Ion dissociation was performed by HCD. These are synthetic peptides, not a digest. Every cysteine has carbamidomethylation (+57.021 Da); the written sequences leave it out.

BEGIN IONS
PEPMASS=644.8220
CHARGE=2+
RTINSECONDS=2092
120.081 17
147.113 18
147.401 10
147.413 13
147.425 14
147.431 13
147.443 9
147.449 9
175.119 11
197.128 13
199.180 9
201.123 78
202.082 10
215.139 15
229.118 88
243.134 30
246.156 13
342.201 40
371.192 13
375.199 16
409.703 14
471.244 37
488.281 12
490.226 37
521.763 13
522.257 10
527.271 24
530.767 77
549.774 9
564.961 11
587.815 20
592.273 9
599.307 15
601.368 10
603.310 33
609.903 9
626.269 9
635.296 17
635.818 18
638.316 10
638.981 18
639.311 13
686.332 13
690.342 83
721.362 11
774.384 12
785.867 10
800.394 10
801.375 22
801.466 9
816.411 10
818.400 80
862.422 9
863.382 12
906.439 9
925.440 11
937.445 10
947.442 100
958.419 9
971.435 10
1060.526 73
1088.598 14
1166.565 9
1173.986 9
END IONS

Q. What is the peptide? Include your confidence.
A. DILEQSLDEAR 99%

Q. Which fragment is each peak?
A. 175.119 is y1, 201.123 is a2, 215.139 is internal-LE-CO, 229.118 is b2, 243.134 is internal-LE, 246.156 is y2, 342.201 is b3, 371.192 is internal-LEQ, 375.199 is y3, 409.703 is y7^2, 471.244 is b4, 490.226 is y4, 521.763 is y9-H2O^2, 522.257 is y9-NH3^2, 530.767 is y9^2, 599.307 is b5, 603.310 is y5, 635.818 is precursor-H2O^2, 686.332 is b6, 690.342 is y6, 800.394 is y7-H2O, 801.375 is y7-NH3, 818.400 is y7, 947.442 is y8, 1060.526 is y9